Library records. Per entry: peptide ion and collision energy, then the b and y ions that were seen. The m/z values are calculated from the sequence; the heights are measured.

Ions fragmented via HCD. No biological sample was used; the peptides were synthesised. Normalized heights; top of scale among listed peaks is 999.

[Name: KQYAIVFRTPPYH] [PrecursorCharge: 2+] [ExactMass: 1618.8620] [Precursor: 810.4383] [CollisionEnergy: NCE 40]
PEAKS
156.077   999 y(1)
257.161   43 b(2)
319.140   25 y(2)
416.193   62 y(3)
420.224   24 b(3)
513.246   200 y(4)
614.293   23 y(5)
770.394   21 y(6)
917.463   44 y(7)
1016.531   68 y(8)
1129.615   44 y(9)
1200.652   63 y(10)
1363.716   57 y(11)

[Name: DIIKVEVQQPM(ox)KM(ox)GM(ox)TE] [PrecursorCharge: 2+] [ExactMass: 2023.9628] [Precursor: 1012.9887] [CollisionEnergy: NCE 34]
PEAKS
148.060   49 y(1)
229.118   999 b(2)
249.108   96 y(2)
342.202   448 b(3)
396.144   47 y(3)
470.297   205 b(4)
569.366   775 b(5)
600.200   51 y(5)
664.288   187 y(11)++
698.408   466 b(6)
713.392   30 b(12)++
728.295   119 y(6)
797.477   171 b(7)
842.391   44 y(14)++
925.535   123 b(8)
972.383   293 y(8)
1053.594   179 b(9)

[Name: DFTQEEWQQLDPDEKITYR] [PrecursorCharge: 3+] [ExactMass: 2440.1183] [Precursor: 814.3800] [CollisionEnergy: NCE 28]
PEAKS
175.119   96 y(1)
263.103   513 b(2)
338.182   58 y(2)
340.708   27 y(5)++
364.150   201 b(3)
405.229   67 y(6)++
439.230   184 y(3)
462.743   23 y(7)++
492.209   55 b(4)
511.269   999 y(8)++
552.314   150 y(4)
568.783   272 y(9)++
621.251   133 b(5)
625.325   125 y(10)++
680.409   71 y(5)
689.354   176 y(11)++
750.294   65 b(6)
753.383   246 y(12)++
809.452   144 y(6)
846.423   526 y(13)++
910.944   449 y(14)++
924.479   36 y(7)
936.373   47 b(7)
975.466   674 y(15)++
1021.531   813 y(8)
1039.495   236 y(16)++
1090.019   395 y(17)++
1136.558   252 y(9)
1249.642   112 y(10)
1377.701   59 y(11)

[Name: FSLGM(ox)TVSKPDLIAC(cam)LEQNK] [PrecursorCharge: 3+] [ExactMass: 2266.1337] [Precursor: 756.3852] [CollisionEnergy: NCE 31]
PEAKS
131.081   28 y(2)++
147.113   263 y(1)
235.108   511 b(2)
261.156   270 y(2)
389.214   175 y(3)
396.189   87 y(6)++
488.250   87 y(8)++
518.257   267 y(4)
552.249   64 b(5)
590.289   69 b(11)++
631.341   281 y(5)
650.832   134 y(11)++
714.879   175 y(12)++
752.365   71 b(7)
758.395   152 y(13)++
791.372   503 y(6)
807.930   80 y(14)++
858.453   256 y(15)++
862.409   999 y(7)
931.971   191 y(16)++
960.482   594 y(17)++
975.493   246 y(8)
1017.024   277 y(18)++
1060.540   118 y(19)++
1061.021   172 b(19)++
1088.577   137 y(9)
1203.604   71 y(10)
1292.656   92 b(12)
1300.657   467 y(11)

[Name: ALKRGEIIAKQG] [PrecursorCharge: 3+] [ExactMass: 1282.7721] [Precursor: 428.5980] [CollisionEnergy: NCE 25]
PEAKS
185.128   197 b(2)
202.119   6 y(4)++
204.098   303 y(2)
235.166   26 b(4)++
258.661   96 y(5)++
263.677   11 b(5)++
313.223   38 b(3)
315.203   23 y(6)++
328.198   186 b(6)++
332.193   109 y(3)
384.740   300 b(7)++
403.230   405 y(4)
441.282   270 b(8)++
469.325   8 b(4)
476.801   250 b(9)++
486.285   94 y(9)++
516.314   238 y(5)
526.346   4 b(5)
540.848   519 b(10)++
550.333   999 y(10)++
604.877   8 b(11)++
606.875   137 y(11)++
629.398   36 y(6)
655.389   88 b(6)
768.473   153 b(7)
815.462   5 y(8)
881.557   91 b(8)
952.594   143 b(9)

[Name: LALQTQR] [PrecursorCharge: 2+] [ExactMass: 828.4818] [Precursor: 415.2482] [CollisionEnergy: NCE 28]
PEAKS
175.119   359 y(1)
185.128   690 b(2)
303.178   114 y(2)
323.188   268 y(5)++
404.225   380 y(3)
532.284   619 y(4)
645.368   999 y(5)
716.405   692 y(6)